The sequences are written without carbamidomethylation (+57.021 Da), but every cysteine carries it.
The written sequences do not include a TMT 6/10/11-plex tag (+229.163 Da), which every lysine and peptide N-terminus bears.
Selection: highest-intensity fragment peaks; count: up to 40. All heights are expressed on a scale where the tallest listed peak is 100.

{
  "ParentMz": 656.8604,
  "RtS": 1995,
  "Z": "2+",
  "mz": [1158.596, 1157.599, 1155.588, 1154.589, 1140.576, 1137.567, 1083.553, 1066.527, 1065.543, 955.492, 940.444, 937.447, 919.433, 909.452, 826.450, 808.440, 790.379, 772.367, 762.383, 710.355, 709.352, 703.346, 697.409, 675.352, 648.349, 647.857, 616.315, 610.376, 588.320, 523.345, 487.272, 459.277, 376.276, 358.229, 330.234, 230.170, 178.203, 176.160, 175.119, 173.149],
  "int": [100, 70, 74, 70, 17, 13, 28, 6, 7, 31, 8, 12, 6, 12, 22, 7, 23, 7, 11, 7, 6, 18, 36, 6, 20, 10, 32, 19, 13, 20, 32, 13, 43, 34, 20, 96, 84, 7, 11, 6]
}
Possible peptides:
  QEESSFK (prob. 0.99)
PTMs: only the fixed ones | Chemical formula: C52[13C]8H95N11[15N]2O19 | Calculated monoisotopic mass: 1311.7076 Da | Error: -1.0 ppm | Bonds covered: 6 of 6 | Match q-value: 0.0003 | Source protein: Serine/threonine-protein kinase WNK1 (Wnk1, P83741) | Position in protein: 584-590 | Protein's organism: Mus musculus | Order taken from the database: none
Identified fragments: 230.170 cleaved tag, 330.234 a1, 358.229 b1, 376.276 y1, 459.277 a2, 487.272 b2, 523.345 y2, 588.320 a3, 610.376 y3, 616.315 b3, 647.857 precursor-H2O^2, 648.349 precursor-NH3^2, 675.352 a4, 697.409 y4, 703.346 b4, 762.383 a5, 772.367 b5-H2O, 790.379 b5, 808.440 y5-H2O, 826.450 y5, 909.452 a6, 919.433 b6-H2O, 937.447 b6, 955.492 y6

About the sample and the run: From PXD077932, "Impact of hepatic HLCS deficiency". Material from Mus musculus was analysed. Sample details: run type: fraction series; material: liver; genotype: Hlcs floxed; time: 24 h fasted; tmt mix: eGFP-injected control and iCre-injected Hlcs liver knockout; fraction: 18. The digest was prepared with trypsin. Instrument and fragmentation method: Orbitrap Fusion Lumos, HCD.